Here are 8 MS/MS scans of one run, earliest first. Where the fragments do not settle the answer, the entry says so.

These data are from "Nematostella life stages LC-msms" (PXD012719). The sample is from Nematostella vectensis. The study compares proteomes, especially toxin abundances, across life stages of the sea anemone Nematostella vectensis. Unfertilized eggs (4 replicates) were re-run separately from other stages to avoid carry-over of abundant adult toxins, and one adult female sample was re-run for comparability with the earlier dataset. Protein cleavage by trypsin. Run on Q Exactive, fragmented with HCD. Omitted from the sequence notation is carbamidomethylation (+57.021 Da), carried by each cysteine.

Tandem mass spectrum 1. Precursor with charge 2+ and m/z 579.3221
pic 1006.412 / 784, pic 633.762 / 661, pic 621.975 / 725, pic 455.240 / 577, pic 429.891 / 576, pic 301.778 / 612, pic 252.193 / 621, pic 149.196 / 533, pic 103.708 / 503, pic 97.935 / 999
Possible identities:
1. RPNSLTISNR: 35%
Measured neutral mass: 1156.630 Da
What each peak is:
* 455.240 = b4

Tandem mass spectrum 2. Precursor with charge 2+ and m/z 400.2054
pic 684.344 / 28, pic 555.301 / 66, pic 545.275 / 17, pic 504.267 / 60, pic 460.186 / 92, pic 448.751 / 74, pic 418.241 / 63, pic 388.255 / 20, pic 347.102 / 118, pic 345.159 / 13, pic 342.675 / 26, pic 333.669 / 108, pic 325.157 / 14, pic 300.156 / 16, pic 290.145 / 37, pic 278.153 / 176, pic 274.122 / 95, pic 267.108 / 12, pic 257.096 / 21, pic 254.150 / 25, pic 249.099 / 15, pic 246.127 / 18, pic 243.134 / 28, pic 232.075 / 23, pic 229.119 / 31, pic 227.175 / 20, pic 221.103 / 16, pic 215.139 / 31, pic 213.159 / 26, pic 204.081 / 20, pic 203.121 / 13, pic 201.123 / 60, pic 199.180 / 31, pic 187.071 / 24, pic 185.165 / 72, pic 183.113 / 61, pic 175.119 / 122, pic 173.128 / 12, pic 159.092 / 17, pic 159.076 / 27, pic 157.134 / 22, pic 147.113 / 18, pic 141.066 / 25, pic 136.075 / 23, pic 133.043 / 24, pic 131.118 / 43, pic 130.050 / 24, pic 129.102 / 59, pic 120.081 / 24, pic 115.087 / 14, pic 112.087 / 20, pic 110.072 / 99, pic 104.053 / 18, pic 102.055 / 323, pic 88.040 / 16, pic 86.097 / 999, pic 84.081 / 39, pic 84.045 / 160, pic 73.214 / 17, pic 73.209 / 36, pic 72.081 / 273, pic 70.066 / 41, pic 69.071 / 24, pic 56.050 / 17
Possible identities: none found
Measured neutral mass: 798.396 Da

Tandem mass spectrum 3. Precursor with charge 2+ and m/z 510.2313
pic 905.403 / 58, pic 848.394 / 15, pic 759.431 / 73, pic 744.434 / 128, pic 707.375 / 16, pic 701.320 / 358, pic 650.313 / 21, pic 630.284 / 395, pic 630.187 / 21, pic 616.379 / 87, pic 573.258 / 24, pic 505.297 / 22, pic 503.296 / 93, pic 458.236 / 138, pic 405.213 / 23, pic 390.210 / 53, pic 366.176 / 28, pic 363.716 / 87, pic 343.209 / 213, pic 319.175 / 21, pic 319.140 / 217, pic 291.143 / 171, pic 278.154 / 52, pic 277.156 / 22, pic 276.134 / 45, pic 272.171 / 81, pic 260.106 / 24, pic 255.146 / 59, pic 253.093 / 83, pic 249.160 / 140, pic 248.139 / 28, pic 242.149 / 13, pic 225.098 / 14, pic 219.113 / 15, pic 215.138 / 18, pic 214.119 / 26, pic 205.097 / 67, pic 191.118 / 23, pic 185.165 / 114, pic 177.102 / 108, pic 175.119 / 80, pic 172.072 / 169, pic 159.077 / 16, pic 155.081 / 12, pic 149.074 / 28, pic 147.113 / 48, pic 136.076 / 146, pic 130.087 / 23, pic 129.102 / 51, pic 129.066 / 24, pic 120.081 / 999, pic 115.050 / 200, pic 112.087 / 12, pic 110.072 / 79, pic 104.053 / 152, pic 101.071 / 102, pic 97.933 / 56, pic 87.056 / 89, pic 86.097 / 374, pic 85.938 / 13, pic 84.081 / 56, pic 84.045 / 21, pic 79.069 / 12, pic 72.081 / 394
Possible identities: no peptide assigned
Measured neutral mass: 1018.448 Da

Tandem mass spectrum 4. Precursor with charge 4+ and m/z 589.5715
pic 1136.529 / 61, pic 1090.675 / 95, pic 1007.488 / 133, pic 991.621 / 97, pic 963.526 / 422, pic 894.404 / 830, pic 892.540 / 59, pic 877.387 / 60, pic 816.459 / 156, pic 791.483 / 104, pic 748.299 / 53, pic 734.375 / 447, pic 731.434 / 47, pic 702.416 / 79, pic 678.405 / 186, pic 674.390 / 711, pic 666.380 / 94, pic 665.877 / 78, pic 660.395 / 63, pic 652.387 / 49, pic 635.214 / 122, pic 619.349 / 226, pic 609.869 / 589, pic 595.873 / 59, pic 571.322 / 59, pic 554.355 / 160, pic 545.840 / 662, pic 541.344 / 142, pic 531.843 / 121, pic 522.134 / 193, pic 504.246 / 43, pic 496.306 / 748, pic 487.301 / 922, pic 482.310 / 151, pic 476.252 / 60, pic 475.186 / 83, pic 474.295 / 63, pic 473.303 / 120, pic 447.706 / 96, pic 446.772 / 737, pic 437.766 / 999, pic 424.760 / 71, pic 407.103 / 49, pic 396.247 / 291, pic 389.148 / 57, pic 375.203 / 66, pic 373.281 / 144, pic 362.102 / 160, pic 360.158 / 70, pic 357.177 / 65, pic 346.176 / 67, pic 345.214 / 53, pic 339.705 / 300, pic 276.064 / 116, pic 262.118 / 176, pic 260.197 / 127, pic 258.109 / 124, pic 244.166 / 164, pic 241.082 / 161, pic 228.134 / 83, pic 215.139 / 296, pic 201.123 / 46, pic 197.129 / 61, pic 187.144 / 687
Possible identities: no peptide assigned
Measured neutral mass: 2354.257 Da

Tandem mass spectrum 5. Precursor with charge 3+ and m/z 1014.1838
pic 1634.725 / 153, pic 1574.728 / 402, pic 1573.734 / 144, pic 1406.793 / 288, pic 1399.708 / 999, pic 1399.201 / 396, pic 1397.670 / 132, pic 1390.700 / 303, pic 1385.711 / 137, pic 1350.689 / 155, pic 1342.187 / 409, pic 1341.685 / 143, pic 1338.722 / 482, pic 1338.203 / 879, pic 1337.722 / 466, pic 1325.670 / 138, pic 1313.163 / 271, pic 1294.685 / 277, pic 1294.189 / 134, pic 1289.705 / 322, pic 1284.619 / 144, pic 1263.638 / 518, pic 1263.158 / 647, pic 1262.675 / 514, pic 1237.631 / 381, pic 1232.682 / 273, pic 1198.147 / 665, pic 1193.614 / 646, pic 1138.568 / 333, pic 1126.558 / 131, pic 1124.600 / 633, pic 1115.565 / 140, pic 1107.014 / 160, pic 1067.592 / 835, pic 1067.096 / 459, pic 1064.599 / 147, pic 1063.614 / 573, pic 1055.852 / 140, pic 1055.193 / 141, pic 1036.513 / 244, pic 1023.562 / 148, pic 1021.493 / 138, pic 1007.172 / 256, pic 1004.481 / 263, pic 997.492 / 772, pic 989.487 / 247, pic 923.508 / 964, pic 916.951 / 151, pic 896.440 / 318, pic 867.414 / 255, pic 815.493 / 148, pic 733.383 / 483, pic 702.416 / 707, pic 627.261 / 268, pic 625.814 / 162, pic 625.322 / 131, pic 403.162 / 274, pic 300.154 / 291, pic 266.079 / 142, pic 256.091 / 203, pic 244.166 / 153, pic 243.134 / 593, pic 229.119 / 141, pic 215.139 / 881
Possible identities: no confident match
Measured neutral mass: 3039.530 Da

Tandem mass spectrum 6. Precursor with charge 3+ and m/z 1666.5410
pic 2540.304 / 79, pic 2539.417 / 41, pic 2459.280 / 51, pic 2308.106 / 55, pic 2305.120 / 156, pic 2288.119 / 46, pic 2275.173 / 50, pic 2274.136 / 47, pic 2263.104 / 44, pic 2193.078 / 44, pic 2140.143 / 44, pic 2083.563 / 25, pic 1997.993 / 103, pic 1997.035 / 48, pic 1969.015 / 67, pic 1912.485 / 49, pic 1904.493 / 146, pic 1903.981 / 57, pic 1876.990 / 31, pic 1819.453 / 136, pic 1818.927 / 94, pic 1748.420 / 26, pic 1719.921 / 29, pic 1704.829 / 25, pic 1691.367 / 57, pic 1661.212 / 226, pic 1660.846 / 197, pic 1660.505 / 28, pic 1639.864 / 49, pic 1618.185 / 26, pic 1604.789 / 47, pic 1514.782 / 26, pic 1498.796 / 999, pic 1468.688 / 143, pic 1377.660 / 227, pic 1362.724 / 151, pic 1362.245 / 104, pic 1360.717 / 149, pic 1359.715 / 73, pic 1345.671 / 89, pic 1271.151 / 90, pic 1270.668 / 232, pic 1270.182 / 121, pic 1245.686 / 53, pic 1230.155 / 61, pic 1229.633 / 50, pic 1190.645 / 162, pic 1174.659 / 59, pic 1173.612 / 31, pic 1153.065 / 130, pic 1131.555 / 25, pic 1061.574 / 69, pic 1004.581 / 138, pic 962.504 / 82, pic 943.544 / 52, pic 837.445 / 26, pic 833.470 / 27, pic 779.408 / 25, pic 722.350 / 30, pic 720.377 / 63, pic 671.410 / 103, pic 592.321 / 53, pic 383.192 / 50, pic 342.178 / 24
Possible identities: unknown
Measured neutral mass: 4996.601 Da

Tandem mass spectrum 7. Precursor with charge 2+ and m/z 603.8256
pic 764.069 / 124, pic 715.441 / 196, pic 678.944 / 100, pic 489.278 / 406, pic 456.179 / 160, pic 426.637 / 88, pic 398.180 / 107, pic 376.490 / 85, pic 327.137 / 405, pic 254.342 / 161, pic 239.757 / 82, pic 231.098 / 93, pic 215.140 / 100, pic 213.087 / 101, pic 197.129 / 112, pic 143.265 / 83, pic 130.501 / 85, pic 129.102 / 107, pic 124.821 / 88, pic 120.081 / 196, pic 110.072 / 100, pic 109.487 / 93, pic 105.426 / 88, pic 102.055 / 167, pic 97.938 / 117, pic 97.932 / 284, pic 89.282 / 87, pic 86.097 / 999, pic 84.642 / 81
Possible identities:
1. TLQEFVQSVR: 35%
Measured neutral mass: 1205.637 Da
What each peak is:
* 489.278 = y4
* 215.140 = b2
* 197.129 = b2-H2O
* 86.097 = L/I immonium
* 102.055 = E immonium
* 120.081 = F immonium

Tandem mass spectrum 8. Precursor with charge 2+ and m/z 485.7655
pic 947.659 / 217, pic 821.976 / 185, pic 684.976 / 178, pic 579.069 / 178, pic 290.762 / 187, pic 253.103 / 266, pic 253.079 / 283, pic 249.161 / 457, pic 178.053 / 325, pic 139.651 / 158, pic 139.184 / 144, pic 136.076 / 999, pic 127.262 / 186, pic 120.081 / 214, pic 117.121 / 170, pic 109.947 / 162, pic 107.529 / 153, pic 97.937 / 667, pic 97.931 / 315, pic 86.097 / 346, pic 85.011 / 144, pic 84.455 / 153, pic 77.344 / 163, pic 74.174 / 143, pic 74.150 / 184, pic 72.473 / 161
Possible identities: no confident match
Measured neutral mass: 969.516 Da